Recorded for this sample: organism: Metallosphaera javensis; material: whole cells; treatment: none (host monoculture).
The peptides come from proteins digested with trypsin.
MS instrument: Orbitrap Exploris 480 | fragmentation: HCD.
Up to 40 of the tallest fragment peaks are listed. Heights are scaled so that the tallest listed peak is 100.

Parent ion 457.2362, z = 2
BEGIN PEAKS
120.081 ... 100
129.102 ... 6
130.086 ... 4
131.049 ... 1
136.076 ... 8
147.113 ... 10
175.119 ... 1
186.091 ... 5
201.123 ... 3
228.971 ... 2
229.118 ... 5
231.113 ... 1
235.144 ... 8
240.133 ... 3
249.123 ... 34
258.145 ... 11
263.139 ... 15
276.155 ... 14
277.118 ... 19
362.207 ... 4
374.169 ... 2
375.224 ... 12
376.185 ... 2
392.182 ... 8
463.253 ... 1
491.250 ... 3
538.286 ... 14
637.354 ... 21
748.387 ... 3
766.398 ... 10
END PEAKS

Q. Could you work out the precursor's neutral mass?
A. Using (m/z − 1.00728) × 2, the mass is 912.458 Da.

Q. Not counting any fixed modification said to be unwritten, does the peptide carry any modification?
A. Modifications to report: none.

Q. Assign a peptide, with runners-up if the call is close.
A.
1. FEVYVEK (very high, 99%)

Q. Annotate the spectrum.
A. 120.081 -> Imm-F; 249.123 -> a2; 637.354 -> y5; 277.118 -> b2; 263.139 -> internal VY; 276.155 -> y2; 538.286 -> y4; 375.224 -> y3; 258.145 -> y2-H2O; 766.398 -> y6; 147.113 -> y1; 235.144 -> internal VY-CO; 392.182 -> internal EVY; 136.076 -> Imm-Y; 129.102 -> y1-H2O; 229.118 -> internal EV; 130.086 -> y1-NH3; 362.207 -> internal VYV; 748.387 -> y6-H2O; 491.250 -> internal EVYV; 201.123 -> internal EV-CO; 374.169 -> internal EVY-H2O; 376.185 -> b3

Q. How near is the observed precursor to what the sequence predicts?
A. With a calculated m/z of 457.2369, the error comes to -1.6 ppm.